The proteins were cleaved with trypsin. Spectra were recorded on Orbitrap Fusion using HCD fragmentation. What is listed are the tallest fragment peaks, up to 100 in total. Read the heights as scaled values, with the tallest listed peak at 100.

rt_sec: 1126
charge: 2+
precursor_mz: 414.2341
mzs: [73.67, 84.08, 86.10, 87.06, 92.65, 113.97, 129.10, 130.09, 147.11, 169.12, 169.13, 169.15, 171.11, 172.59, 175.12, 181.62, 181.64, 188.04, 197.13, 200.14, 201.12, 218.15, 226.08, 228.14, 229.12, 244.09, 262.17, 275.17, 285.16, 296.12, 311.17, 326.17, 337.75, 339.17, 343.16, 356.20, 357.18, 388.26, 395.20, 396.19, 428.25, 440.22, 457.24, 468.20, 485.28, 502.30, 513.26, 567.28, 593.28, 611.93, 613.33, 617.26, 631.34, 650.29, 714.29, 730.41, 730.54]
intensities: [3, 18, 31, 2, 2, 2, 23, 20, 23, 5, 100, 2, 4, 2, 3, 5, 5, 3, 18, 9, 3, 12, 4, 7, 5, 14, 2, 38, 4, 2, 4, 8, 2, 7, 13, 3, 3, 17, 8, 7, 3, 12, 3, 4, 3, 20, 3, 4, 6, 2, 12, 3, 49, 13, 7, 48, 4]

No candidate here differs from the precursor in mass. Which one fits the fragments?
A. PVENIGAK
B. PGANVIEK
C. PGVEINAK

A, that is, PVENIGAK. Matching the b and y ions to the spectrum gives 10 for A, 2 for B and 3 for C.

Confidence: near certain
Matched peaks:
- 84.08: imm(K-NH3)
- 86.10: imm(L/I)
- 87.06: imm(N)
- 129.10: y_1-H2O
- 130.09: y_1-NH3
- 147.11: y_1
- 169.13: a_2
- 171.11: internal IG
- 197.13: b_2
- 200.14: y_2-H2O
- 201.12: y_2-NH3
- 218.15: y_2
- 226.08: internal EN-H2O
- 228.14: internal NI
- 229.12: internal VE
- 244.09: internal EN
- 275.17: y_3
- 285.16: internal NIG
- 326.17: b_3
- 339.17: internal ENI-H2O
- 343.16: internal VEN
- 356.20: internal NIGA
- 357.18: internal ENI
- 388.26: y_4
- 440.22: b_4
- 502.30: y_5
- 613.33: y_6-H2O
- 631.34: y_6
- 730.41: y_7